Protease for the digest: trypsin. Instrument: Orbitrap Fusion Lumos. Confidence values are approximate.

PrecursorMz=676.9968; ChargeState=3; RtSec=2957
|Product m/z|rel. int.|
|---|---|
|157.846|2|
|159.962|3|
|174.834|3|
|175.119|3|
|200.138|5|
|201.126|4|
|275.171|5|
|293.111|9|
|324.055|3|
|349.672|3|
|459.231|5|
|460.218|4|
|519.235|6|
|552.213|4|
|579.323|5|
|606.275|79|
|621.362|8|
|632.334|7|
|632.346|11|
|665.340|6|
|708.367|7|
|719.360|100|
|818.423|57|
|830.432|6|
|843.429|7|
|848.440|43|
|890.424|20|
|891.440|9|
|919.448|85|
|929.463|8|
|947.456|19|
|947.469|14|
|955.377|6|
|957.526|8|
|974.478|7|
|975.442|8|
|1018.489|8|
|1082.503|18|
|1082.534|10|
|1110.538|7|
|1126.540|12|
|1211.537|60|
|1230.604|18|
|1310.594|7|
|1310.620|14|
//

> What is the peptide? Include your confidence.
KFQEVSEAYEVLSDEQK
Confidence in the match: 99%
Next best: n/a

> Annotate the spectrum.
mz,ion
719.360,b6
919.448,b8
606.275,y5
1211.537,b10
818.423,y7
1082.503,b9
1310.620,b11
947.469,y8
632.346,b5
293.111,int. YE
929.463,y8-H2O
1110.538,y9
519.235,y4
275.171,y2